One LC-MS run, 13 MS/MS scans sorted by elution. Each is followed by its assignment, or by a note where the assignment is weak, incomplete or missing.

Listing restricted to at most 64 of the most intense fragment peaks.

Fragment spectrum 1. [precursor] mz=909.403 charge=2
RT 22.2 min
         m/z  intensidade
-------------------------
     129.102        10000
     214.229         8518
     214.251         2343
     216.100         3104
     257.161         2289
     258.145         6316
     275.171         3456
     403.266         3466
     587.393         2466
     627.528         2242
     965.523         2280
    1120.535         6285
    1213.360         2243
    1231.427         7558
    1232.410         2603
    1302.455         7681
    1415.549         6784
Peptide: SQEDTHGDDMDALKQK [highly likely, 90%]
Formula: C72H116N22O31S; Matched intensity: 75%; Termini: one end was not made by the enzyme; Order not fixed by the main ion series: S1-Q2, E3-H6, G7-D11, Q15-K16
Annotated peaks: 129.102 -> y1-H2O, 216.100 -> b2, 257.161 -> y2-H2O, 258.145 -> y2-NH3, 275.171 -> y2, 403.266 -> y3, 587.393 -> y5, 1120.535 -> y10, 1231.427 -> b11, 1302.455 -> b12, 1415.549 -> b13

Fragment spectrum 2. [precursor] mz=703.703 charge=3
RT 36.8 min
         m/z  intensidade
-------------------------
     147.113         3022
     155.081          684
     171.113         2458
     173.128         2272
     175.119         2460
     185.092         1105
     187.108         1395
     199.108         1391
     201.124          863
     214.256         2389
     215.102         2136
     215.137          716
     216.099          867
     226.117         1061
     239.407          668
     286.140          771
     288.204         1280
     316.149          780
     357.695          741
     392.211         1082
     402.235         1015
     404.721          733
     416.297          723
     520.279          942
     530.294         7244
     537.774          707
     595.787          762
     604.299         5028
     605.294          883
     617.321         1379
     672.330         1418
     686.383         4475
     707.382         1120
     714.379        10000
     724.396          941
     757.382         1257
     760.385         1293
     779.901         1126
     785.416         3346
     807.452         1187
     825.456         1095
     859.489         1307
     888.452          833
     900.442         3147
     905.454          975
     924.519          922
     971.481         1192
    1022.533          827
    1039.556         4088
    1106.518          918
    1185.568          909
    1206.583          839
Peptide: K[Carbamyl]GPQAKATVDVADAPSPAGTGK [about even, 50%]; else KGPQAK[Carbamyl]ATVDVADAPSPAGTGK [less likely, 25%]; else [Carbamyl]-KGPQAKATVDVADAPSPAGTGK [less likely, 15%]
Too few site-determining ions to place the modification firmly.
Annotated peaks for the first candidate: 147.113 -> y1, 155.081 -> b3-NH3++, 171.113 -> internal VA, 173.128 -> internal TV-CO, 185.092 -> internal PS, 187.108 -> y2-NH3, 201.124 -> internal TV, 215.102 -> internal VD, 216.099 -> internal GTG, 226.117 -> internal PQ, 286.140 -> internal DVA, 316.149 -> internal TVD, 357.695 -> y8++, 404.721 -> b8-NH3++, 520.279 -> b10++, 530.294 -> y6, 617.321 -> y7, 707.382 -> b7-NH3, 714.379 -> y8, 785.416 -> y9, 807.452 -> b8-H2O, 825.456 -> b8, 900.442 -> y10, 924.519 -> b9, 971.481 -> y11, 1022.533 -> b10-NH3, 1039.556 -> b10, 1185.568 -> y13

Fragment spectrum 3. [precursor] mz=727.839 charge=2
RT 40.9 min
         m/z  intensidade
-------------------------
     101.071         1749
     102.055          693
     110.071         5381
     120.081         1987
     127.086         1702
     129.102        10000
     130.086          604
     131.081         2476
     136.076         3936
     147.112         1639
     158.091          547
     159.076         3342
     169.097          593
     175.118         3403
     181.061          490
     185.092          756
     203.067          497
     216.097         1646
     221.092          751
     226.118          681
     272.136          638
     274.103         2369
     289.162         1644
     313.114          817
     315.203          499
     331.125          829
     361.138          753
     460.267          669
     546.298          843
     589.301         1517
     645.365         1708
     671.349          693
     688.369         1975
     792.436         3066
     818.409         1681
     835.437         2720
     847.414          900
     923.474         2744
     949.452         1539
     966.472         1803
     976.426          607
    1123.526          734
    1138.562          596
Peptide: SADSQMFVEK[Carbamyl]NR [highly likely, 90%]
Formula: C59H95N19O22S; Matched intensity: 48%; Order not fixed by the main ion series: S1-A2
Annotated peaks: 101.071 -> Imm-Q, 102.055 -> Imm-E, 120.081 -> Imm-F, 131.081 -> a2, 158.091 -> y1-NH3, 159.076 -> b2, 175.118 -> y1, 203.067 -> internal DS, 216.097 -> internal SQ, 272.136 -> y2-NH3, 274.103 -> b3, 289.162 -> y2, 313.114 -> internal DSQ-H2O, 331.125 -> internal DSQ, 361.138 -> b4, 460.267 -> y3, 589.301 -> y4, 671.349 -> y5-NH3, 688.369 -> y5, 818.409 -> y6-NH3, 835.437 -> y6, 949.452 -> y7-NH3, 966.472 -> y7

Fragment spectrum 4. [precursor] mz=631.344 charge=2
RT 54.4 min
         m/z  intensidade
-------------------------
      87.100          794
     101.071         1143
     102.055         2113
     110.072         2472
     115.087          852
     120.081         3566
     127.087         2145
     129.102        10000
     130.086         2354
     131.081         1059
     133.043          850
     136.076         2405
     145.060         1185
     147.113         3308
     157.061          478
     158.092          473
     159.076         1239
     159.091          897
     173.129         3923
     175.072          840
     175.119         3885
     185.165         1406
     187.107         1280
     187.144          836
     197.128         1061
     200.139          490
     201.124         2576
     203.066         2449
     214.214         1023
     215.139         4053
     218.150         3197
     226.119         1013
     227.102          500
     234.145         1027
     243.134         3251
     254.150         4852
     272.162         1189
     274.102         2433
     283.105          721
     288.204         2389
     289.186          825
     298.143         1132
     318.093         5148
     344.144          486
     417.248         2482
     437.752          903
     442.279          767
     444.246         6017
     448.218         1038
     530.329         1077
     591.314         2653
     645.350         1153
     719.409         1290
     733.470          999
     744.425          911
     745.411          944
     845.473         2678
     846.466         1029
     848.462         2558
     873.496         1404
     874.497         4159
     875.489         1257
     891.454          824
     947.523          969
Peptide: ASLVEK[Carbamyl]FPEAK [more likely than not, 75%]
Annotated peaks: 102.055 -> Imm-E, 120.081 -> Imm-F, 129.102 -> y1-H2O, 130.086 -> y1-NH3, 131.081 -> a2, 147.113 -> y1, 159.076 -> b2, 200.139 -> y2-H2O, 201.124 -> y2-NH3, 218.150 -> y2, 254.150 -> b3-H2O, 272.162 -> b3, 444.246 -> y4, 448.218 -> internal EK[Carbamyl]F, 591.314 -> y5, 891.454 -> y7

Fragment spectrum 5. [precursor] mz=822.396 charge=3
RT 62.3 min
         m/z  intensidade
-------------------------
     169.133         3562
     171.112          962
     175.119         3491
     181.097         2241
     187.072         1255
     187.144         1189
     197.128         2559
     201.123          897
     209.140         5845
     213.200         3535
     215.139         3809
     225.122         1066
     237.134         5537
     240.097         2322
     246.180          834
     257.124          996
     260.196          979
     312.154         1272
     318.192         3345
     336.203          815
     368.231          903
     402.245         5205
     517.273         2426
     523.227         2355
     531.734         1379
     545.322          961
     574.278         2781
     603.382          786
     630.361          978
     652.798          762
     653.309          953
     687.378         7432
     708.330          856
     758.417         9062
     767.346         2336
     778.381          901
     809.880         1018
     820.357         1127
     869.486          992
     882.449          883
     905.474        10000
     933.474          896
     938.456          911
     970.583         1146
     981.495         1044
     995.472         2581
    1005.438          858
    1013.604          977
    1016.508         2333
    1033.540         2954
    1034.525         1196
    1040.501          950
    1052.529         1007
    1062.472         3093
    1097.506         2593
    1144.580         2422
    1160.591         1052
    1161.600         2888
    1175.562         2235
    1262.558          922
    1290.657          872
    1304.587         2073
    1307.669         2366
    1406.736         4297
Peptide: PVDQHQN[Deamidated]GQGLEQQFAGLDINR [highly likely, 90%]
Formula: C104H161N33O37; Matched intensity: 52%; Order not fixed by the main ion series: P1-V2, Q4-N7, G8-Q9, I20-N21
Annotated peaks: 169.133 -> a2, 171.112 -> internal GL, 175.119 -> y1, 197.128 -> b2, 257.124 -> internal QQ, 312.154 -> b3, 402.245 -> y3, 517.273 -> y4, 523.227 -> b10-NH3++, 531.734 -> b10++, 630.361 -> y5, 652.798 -> b12++, 687.378 -> y6, 758.417 -> y7, 820.357 -> b7, 905.474 -> y8, 1005.438 -> b9, 1016.508 -> y9-NH3, 1033.540 -> y9, 1062.472 -> b10, 1144.580 -> y10-NH3, 1161.600 -> y10, 1175.562 -> b11, 1290.657 -> y11, 1304.587 -> b12

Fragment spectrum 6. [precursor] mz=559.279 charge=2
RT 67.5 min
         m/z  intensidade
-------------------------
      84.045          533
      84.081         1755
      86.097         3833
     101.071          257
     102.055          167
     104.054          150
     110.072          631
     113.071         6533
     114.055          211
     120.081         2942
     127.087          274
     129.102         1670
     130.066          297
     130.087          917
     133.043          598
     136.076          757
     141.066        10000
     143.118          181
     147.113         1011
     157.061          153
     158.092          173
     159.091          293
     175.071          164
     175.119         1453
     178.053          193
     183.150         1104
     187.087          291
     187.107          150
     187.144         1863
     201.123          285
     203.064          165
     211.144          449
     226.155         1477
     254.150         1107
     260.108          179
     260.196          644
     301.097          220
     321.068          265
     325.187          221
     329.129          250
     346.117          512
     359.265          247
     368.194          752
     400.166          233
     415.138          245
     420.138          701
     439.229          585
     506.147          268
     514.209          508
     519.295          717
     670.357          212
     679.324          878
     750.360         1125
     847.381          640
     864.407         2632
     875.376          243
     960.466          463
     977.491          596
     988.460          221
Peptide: [Carbamyl]-PINAC[Carbamidomethyl]C[Carbamidomethyl]VLK [highly likely, 85%]
Formula: C46H80N14O14S2; Matched intensity: 72%; Order not fixed by the main ion series: none
Annotated peaks: 84.081 -> Imm-K-NH3, 86.097 -> Imm-L/I, 113.071 -> a1, 129.102 -> y1-H2O, 130.087 -> y1-NH3, 133.043 -> Imm-C(cam), 141.066 -> b1, 147.113 -> y1, 226.155 -> a2, 254.150 -> b2, 260.108 -> internal C[Carbamidomethyl]V, 260.196 -> y2, 321.068 -> internal C[Carbamidomethyl]C[Carbamidomethyl], 346.117 -> internal NAC[Carbamidomethyl], 359.265 -> y3, 368.194 -> b3, 420.138 -> internal C[Carbamidomethyl]C[Carbamidomethyl]V, 439.229 -> b4, 506.147 -> internal NAC[Carbamidomethyl]C[Carbamidomethyl], 519.295 -> y4, 679.324 -> y5, 750.360 -> y6, 847.381 -> y7-NH3, 864.407 -> y7, 960.466 -> y8-NH3, 977.491 -> y8

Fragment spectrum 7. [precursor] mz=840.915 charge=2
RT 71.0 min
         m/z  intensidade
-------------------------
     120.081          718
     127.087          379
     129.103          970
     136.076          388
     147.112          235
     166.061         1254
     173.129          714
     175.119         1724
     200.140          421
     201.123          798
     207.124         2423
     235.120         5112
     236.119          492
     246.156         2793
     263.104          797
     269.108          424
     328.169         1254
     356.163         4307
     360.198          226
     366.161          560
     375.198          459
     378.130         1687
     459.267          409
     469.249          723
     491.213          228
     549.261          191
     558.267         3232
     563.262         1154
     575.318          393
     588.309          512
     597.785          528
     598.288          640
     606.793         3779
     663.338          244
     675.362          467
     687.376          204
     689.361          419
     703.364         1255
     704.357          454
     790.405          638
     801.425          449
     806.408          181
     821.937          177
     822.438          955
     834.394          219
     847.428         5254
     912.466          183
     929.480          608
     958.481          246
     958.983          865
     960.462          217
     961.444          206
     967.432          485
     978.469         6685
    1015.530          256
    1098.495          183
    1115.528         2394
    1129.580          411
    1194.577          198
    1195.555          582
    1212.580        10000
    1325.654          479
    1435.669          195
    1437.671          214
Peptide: C[Pyro-carbamidomethyl]VILPHMGTNTVEAR [more likely than not, 70%]
Annotated peaks: 173.129 -> internal TV-CO, 175.119 -> y1, 201.123 -> internal TV, 207.124 -> internal PH-CO, 235.120 -> internal PH, 246.156 -> y2, 269.108 -> internal HM, 328.169 -> a3, 356.163 -> b3, 366.161 -> internal PHM, 375.198 -> y3, 469.249 -> b4, 549.261 -> y10-H2O++, 558.267 -> y10++, 575.318 -> y5, 597.785 -> y11-H2O++, 598.288 -> y11-H2O++ M+1, 606.793 -> y11++, 663.338 -> y12++, 675.362 -> a6, 689.361 -> y6, 703.364 -> b6, 790.405 -> y7, 806.408 -> a7, 834.394 -> b7, 847.428 -> y8, 960.462 -> y9-H2O, 961.444 -> y9-NH3, 978.469 -> y9, 1098.495 -> y10-NH3, 1115.528 -> y10, 1194.577 -> y11-H2O, 1195.555 -> y11-NH3, 1212.580 -> y11, 1325.654 -> y12, 1435.669 -> b13

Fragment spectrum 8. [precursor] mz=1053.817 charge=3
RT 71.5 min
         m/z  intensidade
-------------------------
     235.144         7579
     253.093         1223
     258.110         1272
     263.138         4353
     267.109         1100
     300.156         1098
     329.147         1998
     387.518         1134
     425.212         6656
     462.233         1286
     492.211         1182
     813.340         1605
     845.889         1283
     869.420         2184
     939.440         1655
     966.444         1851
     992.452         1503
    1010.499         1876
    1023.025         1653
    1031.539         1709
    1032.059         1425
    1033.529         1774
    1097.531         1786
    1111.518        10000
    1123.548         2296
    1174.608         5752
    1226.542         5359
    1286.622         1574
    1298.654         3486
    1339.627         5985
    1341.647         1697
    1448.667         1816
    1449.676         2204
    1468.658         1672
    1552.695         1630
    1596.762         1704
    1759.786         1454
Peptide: YVLEDTDRMWKDHELDGGALSWDSYR via the M+2 peak [highly likely, 90%]
Formula: C139H201N37O46S; Matched intensity: 53%; Order not fixed by the main ion series: Y1-V2, L3-R8, M9-D12, G17-L20, S21-D23, S24-R26
Annotated peaks: 235.144 -> a2, 253.093 -> internal DH, 263.138 -> b2, 267.109 -> internal HE, 425.212 -> y3, 813.340 -> y6, 966.444 -> b15++, 992.452 -> b8, 1111.518 -> y10, 1226.542 -> y11, 1339.627 -> y12, 1468.658 -> y13, 1552.695 -> b12

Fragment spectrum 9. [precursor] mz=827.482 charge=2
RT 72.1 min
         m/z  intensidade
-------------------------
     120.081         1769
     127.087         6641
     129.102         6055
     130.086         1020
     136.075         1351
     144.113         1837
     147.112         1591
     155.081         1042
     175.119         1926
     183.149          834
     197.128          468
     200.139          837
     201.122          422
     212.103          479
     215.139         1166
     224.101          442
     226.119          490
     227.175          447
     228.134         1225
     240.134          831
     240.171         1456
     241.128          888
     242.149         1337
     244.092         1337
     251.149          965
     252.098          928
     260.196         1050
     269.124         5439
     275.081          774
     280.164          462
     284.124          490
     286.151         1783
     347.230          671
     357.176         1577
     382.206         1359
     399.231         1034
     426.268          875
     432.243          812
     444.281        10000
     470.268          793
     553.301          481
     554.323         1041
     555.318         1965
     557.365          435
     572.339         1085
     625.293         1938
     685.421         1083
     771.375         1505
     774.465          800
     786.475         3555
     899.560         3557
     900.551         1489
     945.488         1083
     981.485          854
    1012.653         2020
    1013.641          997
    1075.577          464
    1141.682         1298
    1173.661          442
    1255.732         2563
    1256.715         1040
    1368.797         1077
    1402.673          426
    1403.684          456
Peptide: K[Carbamyl]NINEIITLQPSLK [highly likely, 90%]
Formula: C73H128N20O23; Matched intensity: 65%; Order not fixed by the main ion series: K1-N2
Annotated peaks: 129.102 -> y1-H2O, 130.086 -> y1-NH3, 144.113 -> a1, 147.112 -> y1, 197.128 -> internal IT-H2O, 200.139 -> internal NI-CO, 201.122 -> internal SL, 215.139 -> internal IT, 226.119 -> internal QP, 227.175 -> internal II, 228.134 -> internal NI, 242.149 -> internal LQ, 244.092 -> internal NE, 260.196 -> y2, 269.124 -> b2-NH3, 286.151 -> b2, 347.230 -> y3, 357.176 -> internal INE, 382.206 -> b3-NH3, 399.231 -> b3, 426.268 -> y4-H2O, 444.281 -> y4, 554.323 -> y5-H2O, 555.318 -> y5-NH3, 572.339 -> y5, 625.293 -> b5-NH3, 685.421 -> y6, 786.475 -> y7, 899.560 -> y8, 1012.653 -> y9, 1141.682 -> y10, 1255.732 -> y11, 1368.797 -> y12

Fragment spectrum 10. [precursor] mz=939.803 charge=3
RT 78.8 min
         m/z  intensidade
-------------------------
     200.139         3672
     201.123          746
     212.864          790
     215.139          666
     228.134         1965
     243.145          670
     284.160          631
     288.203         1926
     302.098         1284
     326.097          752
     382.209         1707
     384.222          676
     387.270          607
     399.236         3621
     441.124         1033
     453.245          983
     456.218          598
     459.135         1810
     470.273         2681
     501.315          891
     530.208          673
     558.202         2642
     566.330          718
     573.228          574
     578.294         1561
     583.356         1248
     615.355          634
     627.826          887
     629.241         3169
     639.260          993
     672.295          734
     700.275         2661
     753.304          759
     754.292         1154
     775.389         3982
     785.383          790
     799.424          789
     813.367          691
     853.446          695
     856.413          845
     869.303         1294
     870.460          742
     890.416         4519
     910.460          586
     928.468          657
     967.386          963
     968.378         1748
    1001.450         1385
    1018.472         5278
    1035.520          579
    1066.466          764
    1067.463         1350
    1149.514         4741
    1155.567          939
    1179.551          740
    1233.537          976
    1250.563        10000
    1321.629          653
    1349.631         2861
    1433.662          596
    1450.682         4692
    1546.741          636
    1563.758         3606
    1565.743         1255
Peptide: NIK[Carbamyl]ALTDAGNNVLTVTMQDC[Carbamidomethyl]NNVIR [highly likely, 90%]
Formula: C115H197N37O41S2; Matched intensity: 68%; Order not fixed by the main ion series: N1-I2, T6-D7, G9-N11, I24-R25
Annotated peaks: 200.139 -> a2, 201.123 -> internal TV, 215.139 -> internal LT, 228.134 -> b2, 243.145 -> internal K[Carbamyl]A, 288.203 -> y2, 382.209 -> b3-NH3, 387.270 -> y3, 399.236 -> b3, 453.245 -> b4-NH3, 470.273 -> b4, 501.315 -> y4, 566.330 -> b5-NH3, 578.294 -> b11++, 583.356 -> b5, 615.355 -> y5, 627.826 -> b12++, 775.389 -> y6, 799.424 -> b7, 853.446 -> b8-NH3, 870.460 -> b8, 890.416 -> y7, 910.460 -> b9-NH3, 1001.450 -> y8-NH3, 1018.472 -> y8, 1149.514 -> y9, 1155.567 -> b11, 1233.537 -> y10-NH3, 1250.563 -> y10, 1349.631 -> y11, 1433.662 -> y12-NH3, 1450.682 -> y12, 1546.741 -> y13-NH3, 1563.758 -> y13

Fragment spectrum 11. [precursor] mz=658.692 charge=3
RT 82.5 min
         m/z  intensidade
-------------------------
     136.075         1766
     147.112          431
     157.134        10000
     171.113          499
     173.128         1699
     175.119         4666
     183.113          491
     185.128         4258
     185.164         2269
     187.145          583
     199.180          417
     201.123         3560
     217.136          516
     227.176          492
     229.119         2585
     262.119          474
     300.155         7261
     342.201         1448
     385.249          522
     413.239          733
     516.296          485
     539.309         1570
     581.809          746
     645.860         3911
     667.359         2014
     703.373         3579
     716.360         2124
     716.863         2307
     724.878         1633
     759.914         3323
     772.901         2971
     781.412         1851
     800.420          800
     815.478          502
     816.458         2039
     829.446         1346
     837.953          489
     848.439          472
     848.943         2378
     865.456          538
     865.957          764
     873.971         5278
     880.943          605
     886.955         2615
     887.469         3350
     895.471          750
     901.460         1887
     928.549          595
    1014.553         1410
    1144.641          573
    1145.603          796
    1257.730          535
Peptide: ALDLLDK[Carbamyl]MLTFNPQRR [more likely than not, 80%]
Annotated peaks: 157.134 -> a2, 175.119 -> y1, 185.128 -> b2, 199.180 -> internal LL-CO, 201.123 -> internal LD-CO, 227.176 -> internal LL, 229.119 -> internal LD, 262.119 -> internal FN, 300.155 -> b3, 342.201 -> internal LDL, 413.239 -> b4, 516.296 -> y8++, 539.309 -> y4-NH3, 581.809 -> y9++, 667.359 -> y10++, 716.360 -> y11-NH3++, 716.863 -> y11-NH3++ M+1, 724.878 -> y11++, 772.901 -> y12-NH3++, 781.412 -> y12++, 800.420 -> y6-NH3, 829.446 -> y13-NH3++, 837.953 -> y13++, 886.955 -> y14-NH3++, 895.471 -> y14++, 901.460 -> y7-NH3, 1014.553 -> y8-NH3

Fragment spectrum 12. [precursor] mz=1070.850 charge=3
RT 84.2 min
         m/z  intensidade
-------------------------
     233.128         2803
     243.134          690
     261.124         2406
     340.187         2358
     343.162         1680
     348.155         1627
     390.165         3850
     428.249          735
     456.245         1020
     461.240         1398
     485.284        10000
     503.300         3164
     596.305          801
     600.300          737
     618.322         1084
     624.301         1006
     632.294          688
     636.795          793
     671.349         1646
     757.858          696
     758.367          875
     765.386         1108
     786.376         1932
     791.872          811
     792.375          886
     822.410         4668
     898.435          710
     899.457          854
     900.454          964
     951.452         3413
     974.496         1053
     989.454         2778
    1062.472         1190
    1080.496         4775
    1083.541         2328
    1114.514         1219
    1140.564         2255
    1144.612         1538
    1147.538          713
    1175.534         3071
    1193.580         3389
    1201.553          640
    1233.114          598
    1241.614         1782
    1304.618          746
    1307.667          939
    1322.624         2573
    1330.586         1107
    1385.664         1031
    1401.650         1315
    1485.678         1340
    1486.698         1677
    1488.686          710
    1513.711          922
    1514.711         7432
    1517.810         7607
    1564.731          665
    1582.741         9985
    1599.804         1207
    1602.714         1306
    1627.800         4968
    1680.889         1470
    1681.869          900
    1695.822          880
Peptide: IASESDESRW[Oxidation]PLEIPYQIEEGFDASGIR [less likely, 30%]
Annotated peaks: 340.187 -> internal PLE, 485.284 -> y5-H2O, 503.300 -> y5, 618.322 -> y6, 765.386 -> y7, 822.410 -> y8, 951.452 -> y9, 1062.472 -> y10-H2O, 1080.496 -> y10, 1193.580 -> y11, 1513.711 -> y26++, 1564.731 -> y14-NH3

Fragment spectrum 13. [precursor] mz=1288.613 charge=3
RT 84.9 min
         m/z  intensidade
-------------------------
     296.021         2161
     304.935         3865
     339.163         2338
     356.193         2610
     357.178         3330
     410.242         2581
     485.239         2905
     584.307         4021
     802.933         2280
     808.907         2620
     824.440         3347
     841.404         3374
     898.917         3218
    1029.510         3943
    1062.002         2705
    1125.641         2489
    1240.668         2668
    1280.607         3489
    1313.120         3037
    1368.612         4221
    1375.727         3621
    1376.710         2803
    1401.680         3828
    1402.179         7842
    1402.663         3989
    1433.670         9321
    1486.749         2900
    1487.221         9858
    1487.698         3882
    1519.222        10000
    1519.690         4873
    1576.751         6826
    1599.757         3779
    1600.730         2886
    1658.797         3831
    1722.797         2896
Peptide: GGIQEVQDGIIESNWDQVVDNFDDM[Oxidation]N[Deamidated]LREELLR [about even, 45%]; else GGIQEVQDGIIESNWDQVVDN[Deamidated]FDDM[Oxidation]NLREELLR [less likely, 35%]
Too few site-determining ions to place the modification firmly.
Annotated peaks for the first candidate: 339.163 -> b4-NH3, 356.193 -> b4, 357.178 -> internal QEV, 485.239 -> b5, 584.307 -> b6, 841.404 -> y13++, 898.917 -> y14++, 1062.002 -> y17++, 1313.120 -> y21++, 1368.612 -> y22-H2O++, 1402.663 -> y11-H2O, 1487.221 -> y25-CH4SO++, 1519.222 -> y25++, 1576.751 -> y26++

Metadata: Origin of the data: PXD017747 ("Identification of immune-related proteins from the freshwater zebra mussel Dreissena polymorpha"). Material from Dreissena polymorpha was analysed. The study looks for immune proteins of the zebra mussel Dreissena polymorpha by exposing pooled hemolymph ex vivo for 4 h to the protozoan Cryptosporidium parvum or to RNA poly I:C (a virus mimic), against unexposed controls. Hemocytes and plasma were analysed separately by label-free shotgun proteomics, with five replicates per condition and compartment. Proteins were proteolysed with trypsin. Measured on Q Exactive HF.